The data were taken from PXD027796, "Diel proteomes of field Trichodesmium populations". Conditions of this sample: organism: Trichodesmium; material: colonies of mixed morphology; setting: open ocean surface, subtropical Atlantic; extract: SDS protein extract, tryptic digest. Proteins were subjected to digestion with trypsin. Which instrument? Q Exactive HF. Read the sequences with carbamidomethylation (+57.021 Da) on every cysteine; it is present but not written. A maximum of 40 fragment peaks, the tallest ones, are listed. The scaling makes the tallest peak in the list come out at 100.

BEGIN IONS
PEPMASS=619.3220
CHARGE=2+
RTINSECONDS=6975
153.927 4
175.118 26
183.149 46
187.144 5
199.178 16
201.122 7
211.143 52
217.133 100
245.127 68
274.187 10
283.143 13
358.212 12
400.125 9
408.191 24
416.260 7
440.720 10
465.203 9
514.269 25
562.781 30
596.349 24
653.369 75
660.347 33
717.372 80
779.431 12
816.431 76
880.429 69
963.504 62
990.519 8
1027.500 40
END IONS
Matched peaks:
y1: 175.118
a2: 183.149
b2: 211.143
PF-CO internal: 217.133
PF internal: 245.127
y2: 274.187
b3: 358.212
PFY internal: 408.191
y4: 416.260
y8++: 440.720
y10++: 562.781
y6-CH4SO: 596.349
y7-CH4SO: 653.369
y6: 660.347
y7: 717.372
y8-CH4SO: 816.431
y8: 880.429
y9-CH4SO: 963.504
y9: 1027.500
Candidate peptides: {"LPFYGPM(ox)AAVR": 0.95, "IPFYGPM(ox)AAVR": 0.05}
Formula: C58H88N14O14S
Mass error: -2.5 ppm
Share of listed intensity explained: 89%
Cleavages seen: 8 of 10
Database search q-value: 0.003
Observed mass: 1236.629 Da
Residues whose order the peaks leave open: P6-M7